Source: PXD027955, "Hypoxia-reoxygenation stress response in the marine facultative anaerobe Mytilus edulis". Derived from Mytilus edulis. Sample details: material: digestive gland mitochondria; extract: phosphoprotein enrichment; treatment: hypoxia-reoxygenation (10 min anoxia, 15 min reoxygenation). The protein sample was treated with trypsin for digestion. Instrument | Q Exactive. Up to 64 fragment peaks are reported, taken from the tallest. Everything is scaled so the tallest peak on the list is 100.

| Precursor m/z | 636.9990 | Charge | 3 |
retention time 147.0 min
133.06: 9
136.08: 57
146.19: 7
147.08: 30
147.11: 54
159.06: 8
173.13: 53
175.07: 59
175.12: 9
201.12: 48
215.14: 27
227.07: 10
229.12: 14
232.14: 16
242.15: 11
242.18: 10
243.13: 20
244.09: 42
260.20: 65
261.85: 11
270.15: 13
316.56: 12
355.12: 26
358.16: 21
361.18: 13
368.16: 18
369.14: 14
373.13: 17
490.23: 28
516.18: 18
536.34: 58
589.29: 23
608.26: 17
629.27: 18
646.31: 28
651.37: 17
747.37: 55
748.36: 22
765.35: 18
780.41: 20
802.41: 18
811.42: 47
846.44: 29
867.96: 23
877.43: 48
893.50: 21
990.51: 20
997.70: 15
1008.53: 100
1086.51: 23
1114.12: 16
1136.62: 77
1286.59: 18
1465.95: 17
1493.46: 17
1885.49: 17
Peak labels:
y1 +K	147.11
y2 +I	260.20
y4 +YI	536.34
y5 +D	651.37
y6 +E	780.41
y7 +L	893.50
y8 +D	1008.53
y9 +K	1136.62
y13++	811.42
y14++ +L	867.96
b2 +SS	175.07
y2-H2O	242.18
y8-H2O	990.51
y13-H2O++	802.41
b3-H2O	270.15
a2	147.08
SL-CO internal	173.13
SL internal	201.12
LE-CO internal	215.14
DL internal	229.12
QI internal	242.15
LE internal	243.13
DQ internal	244.09
LED internal	358.16
EDQ internal	373.13
imm(Y)	136.08
Proposed peptide: SSLEDQIKDLEDYIIK - 99%
PTMs: none; Calculated monoisotopic mass: 1907.9728 Da; Mass error: +1.2 ppm; Matched intensity: 62%; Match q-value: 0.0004; Protein: FERM domain-containing protein 5,FERM domain-containing protein 3 (MEDL_68845, A0A8S3VIJ2); Residues: 779-794